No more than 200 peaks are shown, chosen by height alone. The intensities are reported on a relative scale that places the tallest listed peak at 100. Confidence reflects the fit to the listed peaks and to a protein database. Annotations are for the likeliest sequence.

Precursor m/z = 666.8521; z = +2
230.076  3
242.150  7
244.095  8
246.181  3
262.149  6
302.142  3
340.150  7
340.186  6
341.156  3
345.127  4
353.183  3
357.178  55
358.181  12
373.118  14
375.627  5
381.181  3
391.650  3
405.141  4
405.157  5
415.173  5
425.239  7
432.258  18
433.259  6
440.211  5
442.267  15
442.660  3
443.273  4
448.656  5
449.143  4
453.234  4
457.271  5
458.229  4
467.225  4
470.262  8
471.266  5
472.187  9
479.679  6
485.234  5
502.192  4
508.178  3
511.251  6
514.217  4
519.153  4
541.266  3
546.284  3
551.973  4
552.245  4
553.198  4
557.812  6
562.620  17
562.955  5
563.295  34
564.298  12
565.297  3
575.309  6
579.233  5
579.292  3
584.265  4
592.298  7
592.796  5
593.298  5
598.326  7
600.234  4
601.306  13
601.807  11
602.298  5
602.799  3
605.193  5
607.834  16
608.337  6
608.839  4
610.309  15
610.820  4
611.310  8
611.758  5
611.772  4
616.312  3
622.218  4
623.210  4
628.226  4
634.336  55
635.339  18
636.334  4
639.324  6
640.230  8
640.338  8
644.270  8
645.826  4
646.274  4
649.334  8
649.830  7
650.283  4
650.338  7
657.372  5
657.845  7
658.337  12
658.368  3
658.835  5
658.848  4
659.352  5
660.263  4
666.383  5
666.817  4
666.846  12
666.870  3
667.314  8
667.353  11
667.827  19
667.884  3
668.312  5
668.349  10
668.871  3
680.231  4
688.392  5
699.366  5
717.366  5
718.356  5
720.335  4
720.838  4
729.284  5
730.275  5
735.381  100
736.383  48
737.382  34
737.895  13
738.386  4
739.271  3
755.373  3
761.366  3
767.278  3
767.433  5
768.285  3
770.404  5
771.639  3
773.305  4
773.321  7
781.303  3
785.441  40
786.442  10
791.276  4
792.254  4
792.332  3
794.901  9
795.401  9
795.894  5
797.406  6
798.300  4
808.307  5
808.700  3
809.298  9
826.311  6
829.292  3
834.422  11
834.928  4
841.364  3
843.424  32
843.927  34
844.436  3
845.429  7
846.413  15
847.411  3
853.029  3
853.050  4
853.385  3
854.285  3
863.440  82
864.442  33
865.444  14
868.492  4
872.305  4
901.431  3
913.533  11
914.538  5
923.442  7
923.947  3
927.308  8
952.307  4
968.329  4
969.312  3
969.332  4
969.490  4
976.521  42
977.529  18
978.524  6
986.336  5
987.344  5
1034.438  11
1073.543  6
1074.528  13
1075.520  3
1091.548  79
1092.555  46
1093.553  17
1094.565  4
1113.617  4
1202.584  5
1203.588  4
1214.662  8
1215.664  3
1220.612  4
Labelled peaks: b2 = 242.150, y2 = 262.149, b3-NH3 = 340.150, b3-NH3 13C = 341.156, b3 = 357.178, b3 13C = 358.181, y4 = 432.258, y4 13C = 433.259, a4 = 442.267, a4 13C = 443.273, b4-NH3 = 453.234, b4 = 470.262, b4 13C = 471.266, QDLQ internal = 485.234, y10++ = 546.284, y5 = 563.295, y5 13C = 564.298, y5 13C2 = 565.297, b5 = 598.326, y11-H2O++ = 601.306, y11-H2O++ 13C = 601.807, y11++ = 610.309, y6-H2O = 616.312, y6 = 634.336, y6 13C = 635.339, p-H2O++ = 657.845, p-NH3++ = 658.337, p-NH3++ 13C = 658.835, p++ = 666.846, p++ 13C = 667.353, b6 = 699.366, y7-H2O = 717.366, y7-NH3 = 718.356, y7 = 735.381, y7 13C = 736.383, y7 13C2 = 737.382, y7 13C3 = 738.386, b7 = 770.404, y8-H2O = 845.429, y8-NH3 = 846.413, y8-NH3 13C = 847.411, y8 = 863.440, y8 13C = 864.442, y8 13C2 = 865.444, b8 = 901.431, y9 = 976.521, y9 13C = 977.529, y9 13C2 = 978.524, y10-H2O = 1073.543, y10-NH3 = 1074.528, y10 = 1091.548, y10 13C = 1092.555, y10 13C2 = 1093.553, y10 13C3 = 1094.565, y11-NH3 = 1202.584, y11-NH3 13C = 1203.588
Peptide call: LQDLQTAMGISR (very strong)
Elemental formula: C55H97N17O19S | Monoisotopic mass: 1331.6867 Da | Error: +2.2 ppm | Explained intensity: 54% | Cleavages seen: 9 of 11 | Neutral mass: 1331.690 Da

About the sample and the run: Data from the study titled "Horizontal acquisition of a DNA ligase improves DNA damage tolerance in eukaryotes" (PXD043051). The sample analysed here came from Adineta vaga. Conditions of this sample: material: whole animal soluble protein extract. For digestion, trypsin was used. Spectra were acquired on timsTOF Pro.